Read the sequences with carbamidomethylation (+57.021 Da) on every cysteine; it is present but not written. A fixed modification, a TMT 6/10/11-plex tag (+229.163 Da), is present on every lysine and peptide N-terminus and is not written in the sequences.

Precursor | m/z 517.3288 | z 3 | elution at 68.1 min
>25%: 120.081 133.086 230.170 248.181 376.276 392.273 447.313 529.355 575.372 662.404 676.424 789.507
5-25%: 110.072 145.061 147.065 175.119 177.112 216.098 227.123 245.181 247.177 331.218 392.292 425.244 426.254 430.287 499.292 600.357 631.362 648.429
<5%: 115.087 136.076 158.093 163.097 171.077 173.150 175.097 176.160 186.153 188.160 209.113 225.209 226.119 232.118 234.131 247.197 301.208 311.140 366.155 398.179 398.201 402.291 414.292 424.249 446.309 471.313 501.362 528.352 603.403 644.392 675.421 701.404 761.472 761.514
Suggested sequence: TVVFLVSGAAK (0.99)
Modified residues: only the fixed ones
Elemental formula: C67[13C]8H126N14[15N]2O18
Calculated mass: 1548.9645 Da
Intensity explained: 60%
Bonds covered: 9 of 10
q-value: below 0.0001
Residues whose order the peaks leave open: G8-A9
Assignments:
ion	m/z
immonium F	120.081
int SG	145.061
int SGA	216.098
cleaved tag	230.170
b1	331.218
y1	376.276
a2	402.291
b2	430.287
y2	447.313
a3	501.362
b3	529.355
y4	575.372
y5-H2O	644.392
a4	648.429
y5	662.404
b4	676.424
y6	761.472
a5	761.514
b5	789.507

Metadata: Origin (species): Synechococcus elongatus PCC 7942 = FACHB-805. Sample details: strain: PCC 7942; method: TMT labelling, nanoLC-MS/MS Q Exactive HF-X, HCD DDA; mixed conditions: uninduced, 2 h induced, 4 h induced degron system (3 replicates each). Digestion enzyme: trypsin.